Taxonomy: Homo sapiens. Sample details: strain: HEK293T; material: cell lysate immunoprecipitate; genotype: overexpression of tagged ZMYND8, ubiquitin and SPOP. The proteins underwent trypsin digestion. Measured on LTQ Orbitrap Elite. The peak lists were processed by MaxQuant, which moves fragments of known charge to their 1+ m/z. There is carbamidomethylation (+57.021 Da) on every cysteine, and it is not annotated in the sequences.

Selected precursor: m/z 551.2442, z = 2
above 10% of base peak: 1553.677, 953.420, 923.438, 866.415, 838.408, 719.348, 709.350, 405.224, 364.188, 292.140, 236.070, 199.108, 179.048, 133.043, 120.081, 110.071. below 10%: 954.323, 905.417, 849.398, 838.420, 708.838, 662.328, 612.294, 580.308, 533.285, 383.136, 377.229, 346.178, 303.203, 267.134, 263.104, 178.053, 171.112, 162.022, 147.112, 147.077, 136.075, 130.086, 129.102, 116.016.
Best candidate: PGHLQEGFGC
Match probability: 0.99
Elemental formula: C47H68N14O15S; Error: +2.6 ppm; Share of listed intensity explained: 58%; Bonds covered: 7 of 9; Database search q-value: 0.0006; Protein: SERPINE1 mRNA-binding protein 1 (SERBP1, Q8NC51); Taxon: Homo sapiens; Neutral mass: 1100.474 Da; Order not shown by the fragments: P1-H3
Peak identities: 110.071: Imm-H, 120.081: Imm-F, 133.043: Imm-C(cam), 179.048: y1, 236.070: y2, 292.140: b3, 377.229: a4, 383.136: y3, 405.224: b4, 533.285: b5, 662.328: b6, 719.348: b7, 838.420: a8, 866.415: b8, 923.438: b9